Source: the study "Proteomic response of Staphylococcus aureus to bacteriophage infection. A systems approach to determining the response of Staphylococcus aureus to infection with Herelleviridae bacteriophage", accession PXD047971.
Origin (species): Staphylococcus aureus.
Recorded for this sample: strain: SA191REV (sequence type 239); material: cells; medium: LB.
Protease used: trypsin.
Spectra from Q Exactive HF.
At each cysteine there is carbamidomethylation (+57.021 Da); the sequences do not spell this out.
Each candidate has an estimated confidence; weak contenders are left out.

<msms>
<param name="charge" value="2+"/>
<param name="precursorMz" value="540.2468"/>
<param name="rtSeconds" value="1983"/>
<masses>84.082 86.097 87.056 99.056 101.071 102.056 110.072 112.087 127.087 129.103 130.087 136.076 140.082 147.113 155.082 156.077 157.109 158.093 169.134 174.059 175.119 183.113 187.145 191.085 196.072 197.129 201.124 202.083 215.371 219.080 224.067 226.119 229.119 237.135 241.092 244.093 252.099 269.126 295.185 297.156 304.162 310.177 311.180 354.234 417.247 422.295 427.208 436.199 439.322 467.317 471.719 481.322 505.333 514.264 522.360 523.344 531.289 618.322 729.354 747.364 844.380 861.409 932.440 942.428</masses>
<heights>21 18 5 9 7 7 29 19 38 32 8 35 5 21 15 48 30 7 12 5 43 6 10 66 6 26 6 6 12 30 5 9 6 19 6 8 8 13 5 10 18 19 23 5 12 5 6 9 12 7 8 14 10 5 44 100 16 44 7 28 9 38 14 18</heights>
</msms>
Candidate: M[Oxidation]ANESNIER (90%)
Precursor mass error: +7.1 ppm
Explained intensity: 39%
Backbone bonds with an ion: 8 of 8
Protein match: Large ribosomal subunit protein uL13 (rplM, Q99S51)
Position in protein: 6-14
Protein's organism: Staphylococcus aureus
Measured neutral mass: 1078.479 Da
Stretches of unproven order: none
Fragment matches:
  175.12 y1
  304.16 y2
  417.25 y3
  531.29 y4
  618.32 y5
  747.36 y6
  861.41 y7
  932.44 y8
  219.08 b2
  157.11 y1-H2O
  158.09 y1-NH3
  514.26 y4-NH3
  729.35 y6-H2O
  844.38 y7-NH3
  155.08 b2-CH4SO
  269.13 b3-CH4SO
  191.09 a2
  86.10 imm. L/I
  87.06 imm. N
  102.06 imm. E
  112.09 imm. R-NH3